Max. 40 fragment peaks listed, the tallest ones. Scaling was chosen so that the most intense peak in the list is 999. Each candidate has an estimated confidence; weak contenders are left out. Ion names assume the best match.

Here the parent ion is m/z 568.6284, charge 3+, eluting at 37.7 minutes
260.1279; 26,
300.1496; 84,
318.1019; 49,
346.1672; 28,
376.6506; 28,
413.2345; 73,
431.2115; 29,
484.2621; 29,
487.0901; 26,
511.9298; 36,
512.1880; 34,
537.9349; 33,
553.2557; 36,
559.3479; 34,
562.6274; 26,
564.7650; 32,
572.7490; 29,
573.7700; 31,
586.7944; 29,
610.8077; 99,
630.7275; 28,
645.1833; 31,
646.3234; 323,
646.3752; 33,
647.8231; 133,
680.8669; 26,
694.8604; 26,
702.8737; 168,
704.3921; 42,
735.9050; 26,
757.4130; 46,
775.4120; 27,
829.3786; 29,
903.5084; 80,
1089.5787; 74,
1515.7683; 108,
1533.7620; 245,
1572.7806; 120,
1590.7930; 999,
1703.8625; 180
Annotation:
mz,ion
1590.7930,y15
646.3234,y12++
1533.7620,y14
702.8737,y13++
1572.7806,y15-H2O
1515.7683,y14-H2O
610.8077,y11++
300.1496,b3
903.5084,y8
1089.5787,y10
413.2345,b4
757.4130,y7-H2O
511.9298,y14+++
559.3479,y5
646.3752,y6
564.7650,b11-NH3++
775.4120,y7
562.6274,precursor-H2O+++
Peptide matches:
- LGELAMADKESIVAEK (99%)
Modifications: none
Error: -10.4 ppm
Share of listed intensity explained: 74%
Bond coverage: 10 of 15

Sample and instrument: Protein digestion was performed with trypsin.